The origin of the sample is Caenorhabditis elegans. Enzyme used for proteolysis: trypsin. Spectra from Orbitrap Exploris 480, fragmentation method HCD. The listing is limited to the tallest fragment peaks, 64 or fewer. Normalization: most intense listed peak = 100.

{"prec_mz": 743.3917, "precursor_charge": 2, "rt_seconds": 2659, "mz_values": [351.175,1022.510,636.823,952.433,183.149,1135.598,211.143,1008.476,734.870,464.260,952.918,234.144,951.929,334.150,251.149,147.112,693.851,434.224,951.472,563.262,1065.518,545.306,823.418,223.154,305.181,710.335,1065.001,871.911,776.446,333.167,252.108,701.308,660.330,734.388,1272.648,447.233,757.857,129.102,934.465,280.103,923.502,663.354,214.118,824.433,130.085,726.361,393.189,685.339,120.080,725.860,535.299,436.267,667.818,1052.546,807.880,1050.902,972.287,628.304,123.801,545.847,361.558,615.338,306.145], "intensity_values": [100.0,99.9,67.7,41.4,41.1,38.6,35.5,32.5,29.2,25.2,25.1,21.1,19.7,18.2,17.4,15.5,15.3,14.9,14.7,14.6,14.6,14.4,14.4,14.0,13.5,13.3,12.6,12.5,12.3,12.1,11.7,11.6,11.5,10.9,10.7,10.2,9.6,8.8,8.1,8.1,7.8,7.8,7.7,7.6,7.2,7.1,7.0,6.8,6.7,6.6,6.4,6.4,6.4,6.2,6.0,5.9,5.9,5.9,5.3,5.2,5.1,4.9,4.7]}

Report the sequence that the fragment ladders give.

Neutral precursor mass: 1484.769 Da, from m/z 743.3917 at charge 2+.

From the C-terminus, the y series, with water plus one proton (19.018) as its origin:
y1 147.112: +128.094 = K
y2 234.144: +87.032 = S
y3 305.181: +71.037 = A
y4 434.224: +129.043 = E
y5 563.262: +129.038 = E
y6 710.335: +147.073 = F
y7 823.418: +113.083 = L/I
y8 951.472: +128.054 = Q
y9 1022.510: +71.038 = A
y10 1135.598: +113.088 = L/I
y11 1272.648: +137.050 = H
The gap from the last y ion to the whole peptide (MH+) is 213.13, which corresponds to a gap that could be G + R, or N + V

b series, N-terminal end first, starting from the mass of a proton (1.007):
b2 214.118: +213.111 = a gap that could be G + R, or N + V
b3 351.175: +137.057 = H
b4 464.260: +113.085 = L/I
b5 535.299: +71.039 = A
b6 663.354: +128.055 = Q
b7 776.446: +113.092 = L/I
b8 923.502: +147.056 = F
b9 1052.546: +129.044 = E

These singly charged ions give only part of the sequence: (213.111 Da)HLAQLFEEASK. L is written for L/I.

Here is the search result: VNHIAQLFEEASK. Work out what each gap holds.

213.111: VN, 213.111 by calculation
Calculated mass 1484.762 Da; observed 1484.769 Da.

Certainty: very strong, 99%
Explained peaks: 120.080 imm(F), 129.102 y1-H2O, 130.085 y1-NH3, 147.112 y1, 214.118 b2, 223.154 internal HI-CO, 234.144 y2, 251.149 internal HI, 252.108 internal NH, 305.181 y3, 333.167 b3-H2O, 334.150 b3-NH3, 351.175 b3, 434.224 y4, 436.267 a4, 447.233 b4-NH3, 464.260 b4, 535.299 b5, 563.262 y5, 636.823 y11++, 663.354 b6, 685.339 y12-NH3++, 693.851 y12++, 710.335 y6, 734.388 parent-H2O++, 734.870 parent-NH3++, 776.446 b7, 823.418 y7, 923.502 b8, 951.472 y8, 1022.510 y9, 1052.546 b9, 1135.598 y10, 1272.648 y11